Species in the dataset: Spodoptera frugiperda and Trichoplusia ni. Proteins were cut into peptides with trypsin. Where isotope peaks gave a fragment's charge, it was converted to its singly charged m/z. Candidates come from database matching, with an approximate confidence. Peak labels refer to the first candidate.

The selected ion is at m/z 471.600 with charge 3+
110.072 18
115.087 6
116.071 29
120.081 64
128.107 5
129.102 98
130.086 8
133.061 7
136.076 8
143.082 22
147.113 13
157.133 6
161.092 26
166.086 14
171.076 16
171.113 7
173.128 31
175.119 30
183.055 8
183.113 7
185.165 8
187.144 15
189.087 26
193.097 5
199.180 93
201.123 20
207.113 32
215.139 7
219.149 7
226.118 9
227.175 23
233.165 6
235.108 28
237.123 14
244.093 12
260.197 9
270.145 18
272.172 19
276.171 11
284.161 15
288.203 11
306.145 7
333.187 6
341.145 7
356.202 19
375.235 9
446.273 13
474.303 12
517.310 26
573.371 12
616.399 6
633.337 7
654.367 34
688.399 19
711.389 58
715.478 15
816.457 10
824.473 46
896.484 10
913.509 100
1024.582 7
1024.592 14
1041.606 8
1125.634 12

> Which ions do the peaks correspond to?
110.072 = immonium H; 161.092 = a2; 171.076 = b2-H2O; 175.119 = y1; 189.087 = b2; 270.145 = b3-H2O; 333.187 = y3; 356.202 = y7(2+); 446.273 = y4; 517.310 = y5; 654.367 = y6; 711.389 = y7; 824.473 = y8; 896.484 = b9; 1024.592 = y10; 1125.634 = y11

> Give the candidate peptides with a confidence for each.
STVTSLLGHALASR
Certainty: 99%